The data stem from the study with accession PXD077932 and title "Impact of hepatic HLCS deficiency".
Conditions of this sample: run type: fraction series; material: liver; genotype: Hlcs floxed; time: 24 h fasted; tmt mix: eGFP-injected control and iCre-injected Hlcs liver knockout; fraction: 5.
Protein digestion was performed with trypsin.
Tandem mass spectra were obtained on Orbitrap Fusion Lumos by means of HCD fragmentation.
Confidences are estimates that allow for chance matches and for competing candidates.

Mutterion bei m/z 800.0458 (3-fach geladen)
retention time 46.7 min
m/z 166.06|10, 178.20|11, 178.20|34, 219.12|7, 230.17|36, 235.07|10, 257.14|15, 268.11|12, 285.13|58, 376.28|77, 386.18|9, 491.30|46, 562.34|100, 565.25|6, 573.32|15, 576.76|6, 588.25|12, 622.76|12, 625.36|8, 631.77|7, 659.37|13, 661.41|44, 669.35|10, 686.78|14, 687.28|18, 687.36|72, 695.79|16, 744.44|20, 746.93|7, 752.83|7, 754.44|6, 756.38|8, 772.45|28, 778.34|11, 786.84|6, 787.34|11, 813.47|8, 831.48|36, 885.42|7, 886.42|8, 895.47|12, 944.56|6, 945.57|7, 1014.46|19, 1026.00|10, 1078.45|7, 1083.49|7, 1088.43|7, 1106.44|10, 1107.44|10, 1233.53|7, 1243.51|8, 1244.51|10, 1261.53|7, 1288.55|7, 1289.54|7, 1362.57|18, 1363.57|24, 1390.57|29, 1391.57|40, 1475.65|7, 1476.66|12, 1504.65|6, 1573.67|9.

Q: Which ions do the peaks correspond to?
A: {"376.28": "y1", "491.30": "y2", "562.34": "y3", "661.41": "y4", "895.47": "y6", "285.13": "b2", "386.18": "b3", "756.38": "b6", "885.42": "b7", "1014.46": "b8", "1261.53": "b10", "1390.57": "b11", "695.79": "b11²⁺", "744.44": "y5-CH4SO", "831.48": "y6-CH4SO", "944.56": "y7-CH4SO", "1243.51": "b10-H2O", "686.78": "b11-H2O²⁺", "1573.67": "b13-NH3", "786.84": "b13-H2O²⁺", "257.14": "a2", "1233.53": "a10", "1362.57": "a11", "235.07": "SM(+15.99) internal", "230.17": "tag ion", "687.28": "b11-H2O²⁺+i", "787.34": "b13-H2O²⁺+i", "886.42": "b7+i", "945.57": "y7-CH4SO+i", "1244.51": "b10-H2O+i", "1363.57": "a11+i", "1391.57": "b11+i"}

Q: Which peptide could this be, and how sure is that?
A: FHTVRDEEC(+57.02)SELSM(+15.99)VADK(+229.16), probability 0.99